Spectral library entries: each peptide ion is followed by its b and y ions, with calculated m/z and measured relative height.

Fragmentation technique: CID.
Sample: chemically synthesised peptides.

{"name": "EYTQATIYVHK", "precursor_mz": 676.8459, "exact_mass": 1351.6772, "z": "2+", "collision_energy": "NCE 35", "productMz": [659.388,760.435,546.303,831.472,530.793,1060.579,959.531,522.219,284.172,612.325,383.240,1206.579,593.257,293.113,807.388,970.452,394.161,330.197,480.269,603.793,694.304,1069.520,416.240], "abundance": [999,669,599,539,380,260,210,190,170,160,130,130,120,80,60,50,40,30,30,30,30,30,20], "ann": ["y5","y6","y4","y7","y9^2+","y9","y8","b4","y2","y10^2+","y3","b10","b5","b2","b7","b8","b3","y5^2+","y8^2+","b10^2+","b6","b9","y7^2+"]}

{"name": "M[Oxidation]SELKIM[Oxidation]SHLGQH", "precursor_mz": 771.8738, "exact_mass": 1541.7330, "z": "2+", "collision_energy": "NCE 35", "productMz": [694.339,938.451,718.380,654.840,590.319,454.241,591.300,341.157,364.117,678.332,1387.671,1066.546,825.367,1202.591,477.201,630.310,1089.507,413.187,1179.630,533.777,865.416,601.799,235.075,545.257,1259.612,469.729,605.296,952.448,284.135], "abundance": [999,705,392,372,353,274,274,255,235,235,215,196,176,176,157,157,157,137,137,118,118,98,78,78,78,59,39,39,20], "ann": ["b12^2+","y8","b6","y11^2+","y10^2+","y4","y5","y3","b3","y6","b12","y9","y7","b10","b4","b11^2+","b9","y7^2+","y10","y9^2+","b7","b10^2+","b2","b9^2+","b11","y8^2+","b5","b8","y2"]}

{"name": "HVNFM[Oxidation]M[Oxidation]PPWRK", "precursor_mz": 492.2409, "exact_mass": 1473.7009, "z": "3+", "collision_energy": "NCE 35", "productMz": [619.794,683.399,323.144,342.203,669.328,645.281,237.135,498.246,586.346,396.662,415.721,792.317,562.773,664.805,830.434], "abundance": [999,777,500,444,444,278,222,222,222,111,111,111,55,55,55], "ann": ["y9^2+","y5","b5^2+","y5^2+","y10^2+","b5","b2","b4","y4","b6^2+","y6^2+","b6","y8^2+","b10^2+","y6"]}

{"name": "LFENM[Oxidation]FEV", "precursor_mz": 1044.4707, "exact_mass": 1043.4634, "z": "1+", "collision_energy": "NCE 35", "productMz": [927.392,798.349,651.281,655.276,784.318,931.387,541.233,504.245,394.197], "abundance": [999,410,290,150,110,60,50,20,10], "ann": ["b7","b6","b5","y5","y6","y7","y4","b4","y3"]}